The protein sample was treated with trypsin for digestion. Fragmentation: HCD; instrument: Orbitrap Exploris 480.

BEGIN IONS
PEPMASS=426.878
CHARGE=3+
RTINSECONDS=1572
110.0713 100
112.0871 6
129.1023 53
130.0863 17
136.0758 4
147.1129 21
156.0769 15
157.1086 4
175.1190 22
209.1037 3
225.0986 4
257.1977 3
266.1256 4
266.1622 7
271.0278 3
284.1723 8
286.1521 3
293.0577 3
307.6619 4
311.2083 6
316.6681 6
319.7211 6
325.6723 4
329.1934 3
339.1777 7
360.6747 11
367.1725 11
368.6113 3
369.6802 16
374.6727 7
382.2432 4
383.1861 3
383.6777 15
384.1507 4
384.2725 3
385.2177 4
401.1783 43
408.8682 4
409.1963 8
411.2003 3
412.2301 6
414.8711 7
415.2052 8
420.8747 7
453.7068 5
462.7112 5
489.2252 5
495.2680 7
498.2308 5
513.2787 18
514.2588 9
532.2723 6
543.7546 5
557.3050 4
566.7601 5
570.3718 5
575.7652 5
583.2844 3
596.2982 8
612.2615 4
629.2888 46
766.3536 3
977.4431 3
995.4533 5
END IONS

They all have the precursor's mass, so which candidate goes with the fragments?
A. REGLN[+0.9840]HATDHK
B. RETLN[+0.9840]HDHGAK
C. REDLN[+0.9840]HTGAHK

Pick C, REDLN[+0.9840]HTGAHK. Count the b and y ions that match: 6 for A, 4 for B and 16 for C.

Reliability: 99%
Matched peaks: y1 at 147.1129; y2 at 284.1723; y4 at 412.2301; y5 at 513.2787; y6(2+) at 325.6723; y7(2+) at 383.1861; b2 at 286.1521; b3 at 401.1783; b4 at 514.2588; b5 at 629.2888; b6 at 766.3536; b6(2+) at 383.6777; b8(2+) at 462.7112; b9 at 995.4533; b9(2+) at 498.2308; b10(2+) at 566.7601; y1-H2O at 129.1023; y1-NH3 at 130.0863; y2-H2O at 266.1622; y5-H2O at 495.2680; y6-H2O(2+) at 316.6681; b3-NH3 at 384.1507; b5-NH3 at 612.2615; b6-H2O(2+) at 374.6727; b8-H2O(2+) at 453.7068; b9-H2O at 977.4431; b9-H2O(2+) at 489.2252; p-H2O(3+) at 420.8747; int AH at 209.1037; int GAH at 266.1256; int HTGA at 367.1725; immonium H at 110.0713; immonium R-NH3 at 112.0871